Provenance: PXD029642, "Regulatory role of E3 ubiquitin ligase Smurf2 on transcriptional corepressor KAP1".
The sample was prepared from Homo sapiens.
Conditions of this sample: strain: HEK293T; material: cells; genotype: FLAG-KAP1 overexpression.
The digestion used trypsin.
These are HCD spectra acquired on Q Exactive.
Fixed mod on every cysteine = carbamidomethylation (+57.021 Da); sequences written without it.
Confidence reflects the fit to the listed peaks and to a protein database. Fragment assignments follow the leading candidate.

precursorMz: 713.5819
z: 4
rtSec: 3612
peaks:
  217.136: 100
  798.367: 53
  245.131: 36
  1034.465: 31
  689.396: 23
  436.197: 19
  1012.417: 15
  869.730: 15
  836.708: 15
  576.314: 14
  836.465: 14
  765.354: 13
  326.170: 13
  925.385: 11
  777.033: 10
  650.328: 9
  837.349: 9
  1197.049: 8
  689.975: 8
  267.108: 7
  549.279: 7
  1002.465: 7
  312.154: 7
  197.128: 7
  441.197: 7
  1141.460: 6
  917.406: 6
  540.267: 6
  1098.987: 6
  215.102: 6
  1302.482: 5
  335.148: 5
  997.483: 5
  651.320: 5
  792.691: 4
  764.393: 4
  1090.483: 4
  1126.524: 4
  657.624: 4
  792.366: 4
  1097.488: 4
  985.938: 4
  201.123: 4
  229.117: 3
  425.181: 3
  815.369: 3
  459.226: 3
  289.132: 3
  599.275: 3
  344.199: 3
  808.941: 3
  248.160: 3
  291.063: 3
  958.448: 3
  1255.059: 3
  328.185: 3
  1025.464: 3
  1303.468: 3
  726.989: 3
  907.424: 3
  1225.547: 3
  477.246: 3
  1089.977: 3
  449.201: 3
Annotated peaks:
- 917.406: y14^2+
- 985.938: y15^2+ +H
- 657.624: y15^3+
- 1034.465: y16^2+ +P
- 689.975: y16^3+
- 1098.987: y17^2+ +E
- 1197.049: y19^2+ +PV
- 798.367: y19^3+
- 836.708: y20^3+ +D
- 869.730: y21^3+ +V
- 907.424: y22^3+ +I
- 245.131: b2 +MI
- 344.199: b3 +V
- 459.226: b4 +D
- 815.369: y12-H2O^2+
- 1025.464: y16-H2O^2+
- 1089.977: y17-H2O^2+
- 1090.483: y17-NH3^2+
- 217.136: a2
- 197.128: int(PV)
- 201.123: int(VE-CO)
- 215.102: int(VD)
- 229.117: int(VE)
- 312.154: int(VDP)
- 326.170: int(PVE)
- 328.185: int(IVD)
- 441.197: int(DPVE)
Call: MIVDPVEPHGEMKFQWDLNAWT[Phospho]K
Assignment confidence: very weak, 35%
Alternatives: -
Neutral mass: 2850.298 Da